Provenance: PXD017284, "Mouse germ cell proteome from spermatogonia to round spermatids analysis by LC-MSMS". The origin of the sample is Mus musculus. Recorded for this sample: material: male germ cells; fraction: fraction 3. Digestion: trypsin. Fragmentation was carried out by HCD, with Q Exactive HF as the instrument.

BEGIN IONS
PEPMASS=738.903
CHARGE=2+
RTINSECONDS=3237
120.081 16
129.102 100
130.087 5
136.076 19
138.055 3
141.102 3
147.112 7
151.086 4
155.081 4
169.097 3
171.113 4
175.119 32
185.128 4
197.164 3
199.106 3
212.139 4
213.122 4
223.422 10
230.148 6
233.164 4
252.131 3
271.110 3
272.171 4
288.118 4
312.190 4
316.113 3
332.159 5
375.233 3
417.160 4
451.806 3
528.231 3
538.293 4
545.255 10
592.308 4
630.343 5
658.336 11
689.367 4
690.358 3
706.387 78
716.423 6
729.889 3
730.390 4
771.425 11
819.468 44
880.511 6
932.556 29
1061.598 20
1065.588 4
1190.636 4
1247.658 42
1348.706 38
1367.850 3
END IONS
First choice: KTGEEILPAYLSR
P(correct): 0.99
Theoretical neutral mass: 1475.7984 Da
Share of listed intensity explained: 66%
Bonds covered: 10 of 12
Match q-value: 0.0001
Protein match: Ral GTPase-activating protein subunit beta (Ralgapb, E9Q0J2)
Protein positions: 540-552
Protein's organism: Mus musculus
Neutral mass: 1475.791 Da
Order taken from the database: P8-A9, L11-S12
Matched peaks: 136.076 (imm. Y), 141.102 (internal PA-28), 169.097 (internal PA), 175.119 (y(1)), 212.139 (b(2)-18), 213.122 (b(2)-17), 230.148 (b(2)), 288.118 (internal TGE), 316.113 (internal GEE), 332.159 (internal PAY), 375.233 (y(3)), 417.160 (internal TGEE), 528.231 (b(5)-17), 538.293 (y(4)), 545.255 (b(5)), 592.308 (y(5)-17), 630.343 (a(6)), 658.336 (b(6)), 689.367 (y(6)-17), 706.387 (y(6)), 730.390 (prec-17^2+), 771.425 (b(7)), 819.468 (y(7)), 932.556 (y(8)), 1061.598 (y(9)), 1190.636 (y(10)), 1247.658 (y(11)), 1348.706 (y(12))